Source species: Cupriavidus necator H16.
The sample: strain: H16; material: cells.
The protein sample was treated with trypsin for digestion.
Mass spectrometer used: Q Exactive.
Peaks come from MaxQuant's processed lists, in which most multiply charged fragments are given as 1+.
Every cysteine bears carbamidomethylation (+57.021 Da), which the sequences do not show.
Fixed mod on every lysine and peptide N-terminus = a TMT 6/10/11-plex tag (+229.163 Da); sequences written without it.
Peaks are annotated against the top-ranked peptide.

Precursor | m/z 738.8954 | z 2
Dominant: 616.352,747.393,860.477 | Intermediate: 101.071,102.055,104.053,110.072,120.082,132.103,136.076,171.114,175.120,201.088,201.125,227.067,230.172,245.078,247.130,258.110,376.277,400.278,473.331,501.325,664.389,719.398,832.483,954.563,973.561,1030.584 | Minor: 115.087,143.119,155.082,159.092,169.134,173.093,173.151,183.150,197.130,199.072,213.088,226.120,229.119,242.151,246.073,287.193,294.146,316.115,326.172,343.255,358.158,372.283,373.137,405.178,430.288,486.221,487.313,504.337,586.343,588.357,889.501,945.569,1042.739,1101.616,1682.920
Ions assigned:
  132.103 y1 +L
  247.130 y2 +D
  287.193 b1 +G
  400.278 b2 +I
  487.313 b3 +S
  616.352 b4 +E
  747.393 b5 +M
  860.477 b6 +L
  973.561 b7 +L
  1030.584 b8 +G
  1101.616 b9 +A
  229.119 y2-18
  358.158 y3-18
  486.221 y5-18
  372.283 a2
  588.357 a4
  719.398 a5
  832.483 a6
  945.569 a7
  143.119 int LG-28
  171.114 int LG
  173.093 int AE-28
  201.088 int AE
  201.125 int IS
  227.067 int ED-18
  242.151 int LGA
  245.078 int ED
  258.110 int GAE
  316.115 int AED
  373.137 int GAED
  102.055 E immonium
  104.053 M immonium
  230.172 intact tag
ID: GISEMLLGAEDL (99%)
Modified residues: only the fixed ones
Formula: C61[13C]4H110N13[15N]O22S
Calculated mass: 1475.7744 Da
Precursor mass error: +1.2 ppm
Cleavages seen: 11 of 11
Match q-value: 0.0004
Measured neutral mass: 1475.776 Da